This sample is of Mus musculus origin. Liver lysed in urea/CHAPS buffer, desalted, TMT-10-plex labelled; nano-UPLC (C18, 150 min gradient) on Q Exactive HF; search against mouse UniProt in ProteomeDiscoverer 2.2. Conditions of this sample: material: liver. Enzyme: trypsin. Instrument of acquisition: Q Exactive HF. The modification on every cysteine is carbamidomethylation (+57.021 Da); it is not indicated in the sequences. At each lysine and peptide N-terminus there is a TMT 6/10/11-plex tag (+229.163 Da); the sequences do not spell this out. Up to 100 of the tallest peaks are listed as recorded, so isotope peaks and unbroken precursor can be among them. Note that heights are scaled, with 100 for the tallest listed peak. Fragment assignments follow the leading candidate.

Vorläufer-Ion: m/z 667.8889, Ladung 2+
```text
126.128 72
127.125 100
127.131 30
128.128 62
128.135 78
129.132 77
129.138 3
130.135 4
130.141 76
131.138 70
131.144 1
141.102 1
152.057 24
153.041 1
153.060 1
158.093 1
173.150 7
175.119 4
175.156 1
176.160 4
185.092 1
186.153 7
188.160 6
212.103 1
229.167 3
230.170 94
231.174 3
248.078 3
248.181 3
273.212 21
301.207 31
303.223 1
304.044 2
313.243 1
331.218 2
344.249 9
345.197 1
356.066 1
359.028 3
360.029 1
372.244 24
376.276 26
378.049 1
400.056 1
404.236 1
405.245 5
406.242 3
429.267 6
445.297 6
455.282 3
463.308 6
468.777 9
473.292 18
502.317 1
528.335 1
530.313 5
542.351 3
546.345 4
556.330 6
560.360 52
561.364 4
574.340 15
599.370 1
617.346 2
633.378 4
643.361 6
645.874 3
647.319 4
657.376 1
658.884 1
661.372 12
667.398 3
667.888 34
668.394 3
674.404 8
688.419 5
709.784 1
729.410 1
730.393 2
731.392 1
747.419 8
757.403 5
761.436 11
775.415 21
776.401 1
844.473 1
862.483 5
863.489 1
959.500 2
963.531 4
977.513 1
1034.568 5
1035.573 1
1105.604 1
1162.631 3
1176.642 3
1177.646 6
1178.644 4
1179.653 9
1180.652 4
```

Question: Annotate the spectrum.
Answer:
126.13  reporter ion
127.13  reporter ion
127.13  reporter ion
128.13  reporter ion
128.14  reporter ion
129.13  reporter ion
129.14  reporter ion
130.14  reporter ion
130.14  reporter ion
131.14  reporter ion
131.14  reporter ion
185.09  PS internal
212.10  NP internal
230.17  tag ion
231.17  tag ion+i
273.21  a_1
301.21  b_1
344.25  a_2
372.24  b_2
376.28  y_1
445.30  a_3
455.28  b_3-18
463.31  y_2
473.29  b_3
542.35  y_3-18
546.35  a_4
556.33  b_4-18
560.36  y_3
561.36  y_3+i
574.34  b_4
633.38  a_5
643.36  b_5-18
657.38  y_4-17
658.88  parent-18(2+)
661.37  b_5
667.89  parent(2+)
668.39  parent(2+)+i
674.40  y_4
747.42  a_6
757.40  b_6-18
761.44  y_5
775.42  b_6
844.47  y_6-18
862.48  y_6
863.49  y_6+i
959.50  b_8
963.53  y_7
1034.57  y_8
1035.57  y_8+i

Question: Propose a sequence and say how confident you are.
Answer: AATTSNPSK
How sure: 99%

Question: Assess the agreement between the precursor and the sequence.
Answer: The theoretical m/z is 667.8876, which gives an error of +1.9 ppm.

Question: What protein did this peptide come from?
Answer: Cysteine and glycine-rich protein 3 (Csrp3, P50462), residues 101 to 109.